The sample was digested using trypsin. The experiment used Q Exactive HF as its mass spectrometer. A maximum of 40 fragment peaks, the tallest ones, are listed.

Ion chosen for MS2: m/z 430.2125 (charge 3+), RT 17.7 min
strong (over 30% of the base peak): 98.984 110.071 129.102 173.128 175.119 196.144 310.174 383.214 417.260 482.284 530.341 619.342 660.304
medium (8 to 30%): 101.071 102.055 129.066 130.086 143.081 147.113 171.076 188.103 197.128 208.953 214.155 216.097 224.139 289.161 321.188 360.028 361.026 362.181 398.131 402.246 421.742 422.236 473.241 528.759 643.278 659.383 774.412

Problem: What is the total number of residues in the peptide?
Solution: 11 residues long.

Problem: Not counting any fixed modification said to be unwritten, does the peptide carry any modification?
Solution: The answer is no.

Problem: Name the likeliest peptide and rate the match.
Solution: NTQGNDEINRK
Certainty: confident

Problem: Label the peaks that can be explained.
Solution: 101.071 -> Q immonium, 102.055 -> E immonium, 129.102 -> y1-H2O, 130.086 -> y1-NH3, 147.113 -> y1, 188.103 -> a2, 216.097 -> b2, 321.188 -> y5-H2O 2+, 417.260 -> y3, 473.241 -> y8 2+, 528.759 -> y9-NH3 2+, 530.341 -> y4, 659.383 -> y5, 774.412 -> y6

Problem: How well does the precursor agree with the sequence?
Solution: -0.8 ppm, based on a calculated m/z of 430.2129.

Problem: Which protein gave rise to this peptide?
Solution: Ubiquitin carboxyl-terminal hydrolase 9 (UBP9, P39967), residues 18 to 28.

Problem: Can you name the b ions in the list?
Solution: b2.

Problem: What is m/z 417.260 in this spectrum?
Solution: Assignment for m/z 417.260: y3, i.e. the last 3 residues (NRK), charge 1+.